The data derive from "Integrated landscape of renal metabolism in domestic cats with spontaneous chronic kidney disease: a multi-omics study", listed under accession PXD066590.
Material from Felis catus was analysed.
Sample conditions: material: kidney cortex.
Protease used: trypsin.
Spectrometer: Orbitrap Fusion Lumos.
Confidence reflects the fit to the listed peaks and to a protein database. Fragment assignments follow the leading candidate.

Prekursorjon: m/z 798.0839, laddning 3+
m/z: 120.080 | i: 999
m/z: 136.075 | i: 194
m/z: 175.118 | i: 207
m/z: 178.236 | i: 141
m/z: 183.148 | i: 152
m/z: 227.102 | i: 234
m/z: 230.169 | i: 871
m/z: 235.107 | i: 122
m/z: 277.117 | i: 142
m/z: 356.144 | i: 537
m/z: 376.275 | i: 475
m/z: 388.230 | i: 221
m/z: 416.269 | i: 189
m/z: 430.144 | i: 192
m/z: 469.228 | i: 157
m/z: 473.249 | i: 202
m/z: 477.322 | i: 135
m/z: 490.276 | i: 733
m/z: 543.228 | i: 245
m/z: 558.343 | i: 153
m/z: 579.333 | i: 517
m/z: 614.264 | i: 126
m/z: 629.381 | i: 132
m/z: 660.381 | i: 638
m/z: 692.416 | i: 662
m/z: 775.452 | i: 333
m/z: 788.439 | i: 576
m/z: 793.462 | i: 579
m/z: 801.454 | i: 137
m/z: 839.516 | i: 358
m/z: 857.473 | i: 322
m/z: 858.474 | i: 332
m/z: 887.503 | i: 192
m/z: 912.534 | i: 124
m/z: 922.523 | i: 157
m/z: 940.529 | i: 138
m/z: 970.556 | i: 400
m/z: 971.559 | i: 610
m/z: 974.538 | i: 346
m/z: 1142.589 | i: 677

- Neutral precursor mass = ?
  Taking the proton mass 1.00728 off the m/z and then multiplying by 3 gives 2391.230 Da.

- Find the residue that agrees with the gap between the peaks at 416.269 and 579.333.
  The step is 163.064; tyrosine (Y) has residue mass 163.063 and matches it.

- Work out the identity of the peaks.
  175.118: y1, 490.276: y4, 660.381: y6, 788.439: y7, 887.503: y8, 974.538: y9, 416.269: b2, 579.333: b3, 692.416: b4, 793.462: b5, 940.529: b6, 1142.589: b8, 473.249: y4-NH3, 775.452: b5-H2O, 922.523: b6-H2O, 912.534: a6, 235.107: internal FS, 277.117: internal FE, 120.080: immonium F, 136.075: immonium Y, 230.169: whole tag

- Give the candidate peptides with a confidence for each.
  [+229.1629]-SVYITFSDFESVQGLPAFR (almost certain, 99%)

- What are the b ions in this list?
  b2, b3, b4, b5, b6 and b8.

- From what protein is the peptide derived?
  Scavenger receptor class B member 2 (SCARB2, A0ABI7YPN9), residues 276 to 294.

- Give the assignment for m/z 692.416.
  Peak at m/z 692.416, assigned b4: the first 4 residues (SVYI), charge 1+.